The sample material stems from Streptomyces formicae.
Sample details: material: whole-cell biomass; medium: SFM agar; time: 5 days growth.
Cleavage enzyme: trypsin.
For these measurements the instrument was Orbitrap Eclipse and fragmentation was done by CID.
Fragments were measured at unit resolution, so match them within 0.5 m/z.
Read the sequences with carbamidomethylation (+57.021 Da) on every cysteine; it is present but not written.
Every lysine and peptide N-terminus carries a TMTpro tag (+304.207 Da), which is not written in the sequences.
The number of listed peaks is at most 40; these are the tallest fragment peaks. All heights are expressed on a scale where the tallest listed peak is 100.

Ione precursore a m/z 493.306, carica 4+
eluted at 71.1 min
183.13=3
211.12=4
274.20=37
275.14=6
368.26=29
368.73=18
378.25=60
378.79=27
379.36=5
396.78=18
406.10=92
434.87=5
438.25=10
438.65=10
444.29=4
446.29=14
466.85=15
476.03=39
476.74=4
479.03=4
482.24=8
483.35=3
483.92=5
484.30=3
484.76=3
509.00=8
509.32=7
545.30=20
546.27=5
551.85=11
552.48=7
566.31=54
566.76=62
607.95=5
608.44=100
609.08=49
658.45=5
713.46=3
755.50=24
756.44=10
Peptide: KLHDLPIVGDVR
Certainty: confident, 99%
Elemental formula: C77[13C]14H154N20[15N]4O23
Monoisotopic mass: 1969.1970 Da
Bond coverage: 6 of 11
Observed mass: 1969.195 Da
Annotated peaks:
183.13=3 (none)
211.12=4 (none)
274.20=37 (y2)
275.14=6 (none)
368.26=29 (none)
368.73=18 (none)
378.25=60 (y7^2+)
378.79=27 (none)
379.36=5 (none)
396.78=18 (none)
406.10=92 (none)
434.87=5 (y8^2+)
438.25=10 (none)
438.65=10 (b6^3+)
444.29=4 (none)
446.29=14 (y4)
466.85=15 (none)
476.03=39 (b7^3+)
476.74=4 (none)
479.03=4 (none)
482.24=8 (none)
483.35=3 (none)
483.92=5 (none)
484.30=3 (none)
484.76=3 (none)
509.00=8 (none)
509.32=7 (none)
545.30=20 (y5)
546.27=5 (y5 M+1)
551.85=11 (b4^2+ or y10-18^2+)
552.48=7 (none)
566.31=54 (none)
566.76=62 (b10^3+)
607.95=5 (none)
608.44=100 (b5^2+)
609.08=49 (none)
658.45=5 (y6)
713.46=3 (b7^2+)
755.50=24 (y7)
756.44=10 (y7 M+1)